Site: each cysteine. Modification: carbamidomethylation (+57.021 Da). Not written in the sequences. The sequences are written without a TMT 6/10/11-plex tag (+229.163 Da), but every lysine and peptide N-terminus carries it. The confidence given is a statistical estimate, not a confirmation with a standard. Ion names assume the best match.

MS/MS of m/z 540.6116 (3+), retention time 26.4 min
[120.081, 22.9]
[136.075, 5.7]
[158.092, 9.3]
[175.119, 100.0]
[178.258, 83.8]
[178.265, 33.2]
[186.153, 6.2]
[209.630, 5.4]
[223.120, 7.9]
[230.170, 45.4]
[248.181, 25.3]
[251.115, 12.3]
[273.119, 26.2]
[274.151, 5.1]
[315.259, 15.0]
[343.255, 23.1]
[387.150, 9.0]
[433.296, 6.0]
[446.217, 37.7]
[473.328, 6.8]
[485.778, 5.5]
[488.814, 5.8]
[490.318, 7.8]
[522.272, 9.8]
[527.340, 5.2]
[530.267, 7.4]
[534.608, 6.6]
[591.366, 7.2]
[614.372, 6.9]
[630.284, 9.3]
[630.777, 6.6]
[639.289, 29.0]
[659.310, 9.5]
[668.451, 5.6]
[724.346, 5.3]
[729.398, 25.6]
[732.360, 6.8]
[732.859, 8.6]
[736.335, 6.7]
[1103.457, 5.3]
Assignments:
158.092 → y1-NH3
175.119 → y1
209.630 → y3^2
230.170 → tag ion
274.151 → y4^2
315.259 → a1
343.255 → b1
387.150 → int(QEE)
446.217 → y7^2
527.340 → b3
530.267 → y4-NH3
534.608 → precursor-H2O^3
614.372 → b4
630.284 → y11-H2O^2
630.777 → y11-NH3^2
639.289 → y11^2
659.310 → y5-NH3
729.398 → b5
Peptide call: LPSSDSQEESRR, 0.99
Formula: C62[13C]4H111N20[15N]O26
Theoretical neutral mass: 1618.8114 Da
Explained intensity: 53%
Bond coverage: 7 of 11
Precursor neutral mass: 1618.813 Da

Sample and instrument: Origin (species): Cricetulus griseus. The sample: tmt channels: CHO-K1-IgG cells, CHL-YN-IgG cells, lung tissue (triplicates); fraction: 23. Enzyme: trypsin. Acquisition details: instrument Orbitrap Fusion Lumos, fragmentation HCD.